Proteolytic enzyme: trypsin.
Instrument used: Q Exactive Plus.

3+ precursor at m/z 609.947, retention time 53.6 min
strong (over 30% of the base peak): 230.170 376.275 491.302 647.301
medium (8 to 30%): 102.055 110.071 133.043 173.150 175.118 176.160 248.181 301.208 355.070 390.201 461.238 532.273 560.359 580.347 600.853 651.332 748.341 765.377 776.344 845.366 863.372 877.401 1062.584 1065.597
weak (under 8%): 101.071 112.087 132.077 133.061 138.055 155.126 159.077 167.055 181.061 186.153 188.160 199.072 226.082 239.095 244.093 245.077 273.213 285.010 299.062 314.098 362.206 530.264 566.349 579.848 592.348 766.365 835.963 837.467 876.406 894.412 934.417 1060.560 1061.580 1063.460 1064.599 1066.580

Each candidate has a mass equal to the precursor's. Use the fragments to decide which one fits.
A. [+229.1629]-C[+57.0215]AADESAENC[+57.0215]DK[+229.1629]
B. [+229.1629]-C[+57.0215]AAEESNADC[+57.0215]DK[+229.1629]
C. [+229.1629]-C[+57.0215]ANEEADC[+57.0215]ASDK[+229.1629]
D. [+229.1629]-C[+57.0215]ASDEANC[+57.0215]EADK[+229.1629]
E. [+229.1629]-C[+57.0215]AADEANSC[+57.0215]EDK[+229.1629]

[+229.1629]-C[+57.0215]AADESAENC[+57.0215]DK[+229.1629], choice A.

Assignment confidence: confident
Peak identities:
  102.06 imm E
  133.04 imm C(cam)
  159.08 int SA
  226.08 int EN-H2O
  230.17 tag ion
  244.09 int EN
  245.08 int DE
  362.21 a1
  376.28 y1
  390.20 b1
  461.24 b2
  491.30 y2
  532.27 b3
  647.30 b4
  651.33 y3
  748.34 y4-NH3
  765.38 y4
  776.34 b5
  845.37 b6-H2O
  863.37 b6
  876.41 y5-H2O
  894.41 y5
  934.42 b7
  1063.46 b8